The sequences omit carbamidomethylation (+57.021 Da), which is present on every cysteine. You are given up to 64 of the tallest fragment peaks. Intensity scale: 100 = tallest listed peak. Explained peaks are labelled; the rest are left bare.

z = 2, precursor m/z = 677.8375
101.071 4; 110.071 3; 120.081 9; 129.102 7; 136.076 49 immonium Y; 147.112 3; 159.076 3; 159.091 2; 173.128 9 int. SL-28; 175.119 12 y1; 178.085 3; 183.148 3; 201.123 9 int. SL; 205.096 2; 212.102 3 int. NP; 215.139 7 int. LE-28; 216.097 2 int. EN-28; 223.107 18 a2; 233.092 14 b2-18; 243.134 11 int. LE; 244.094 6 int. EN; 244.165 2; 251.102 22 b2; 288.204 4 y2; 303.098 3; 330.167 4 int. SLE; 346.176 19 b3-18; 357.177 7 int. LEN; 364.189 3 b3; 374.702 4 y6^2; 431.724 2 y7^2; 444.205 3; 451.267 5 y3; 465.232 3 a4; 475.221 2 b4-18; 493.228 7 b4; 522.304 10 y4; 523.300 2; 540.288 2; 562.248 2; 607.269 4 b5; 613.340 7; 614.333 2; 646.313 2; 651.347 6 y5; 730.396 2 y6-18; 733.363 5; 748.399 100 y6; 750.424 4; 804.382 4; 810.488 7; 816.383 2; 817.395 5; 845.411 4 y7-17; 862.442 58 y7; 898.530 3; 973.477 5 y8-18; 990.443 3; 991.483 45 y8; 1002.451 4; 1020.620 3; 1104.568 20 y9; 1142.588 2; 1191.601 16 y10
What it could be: {"YSLENPEAYLR": "99%"}
Mods: none; Error: +2.9 ppm; Cleavages seen: 10 of 10; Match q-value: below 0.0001; Precursor neutral mass: 1353.660 Da; Order not fixed by the main ion series: none

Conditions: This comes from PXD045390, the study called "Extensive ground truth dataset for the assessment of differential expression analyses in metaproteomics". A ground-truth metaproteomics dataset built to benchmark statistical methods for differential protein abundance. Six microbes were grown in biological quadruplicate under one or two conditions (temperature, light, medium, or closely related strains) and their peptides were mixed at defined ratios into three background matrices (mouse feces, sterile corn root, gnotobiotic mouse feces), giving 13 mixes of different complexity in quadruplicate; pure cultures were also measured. Digestion of the proteins employed trypsin. Peptides were fragmented with HCD and the spectra were recorded on Orbitrap Exploris 480.